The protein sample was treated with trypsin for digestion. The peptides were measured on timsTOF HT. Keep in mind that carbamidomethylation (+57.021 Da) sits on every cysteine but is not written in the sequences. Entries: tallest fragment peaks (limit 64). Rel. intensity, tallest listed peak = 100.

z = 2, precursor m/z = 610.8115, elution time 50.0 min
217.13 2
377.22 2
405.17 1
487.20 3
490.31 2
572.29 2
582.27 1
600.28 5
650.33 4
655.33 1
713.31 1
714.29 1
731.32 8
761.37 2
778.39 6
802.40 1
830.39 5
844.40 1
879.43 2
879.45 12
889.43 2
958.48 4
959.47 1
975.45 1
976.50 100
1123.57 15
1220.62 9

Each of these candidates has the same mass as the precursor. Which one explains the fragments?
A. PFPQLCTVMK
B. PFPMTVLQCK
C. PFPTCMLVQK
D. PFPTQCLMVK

Select D (PFPTQCLMVK).

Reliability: secure, 99%
Ions assigned: 976.50 [y8]; 1123.57 [y9]; 879.45 [y7]; 1220.62 [p]; 731.32 [b6]; 778.39 [y6]; 600.28 [int PTQCL]; 650.33 [y5]; 958.48 [y8-H2O]; 487.20 [int PTQC]; 490.31 [y4]; 377.22 [y3]; 217.13 [a2]; 761.37 [y6-NH3]; 844.40 [b7]; 713.31 [b6-H2O]; 959.47 [y8-NH3]; 975.45 [b8]; 714.29 [b6-NH3]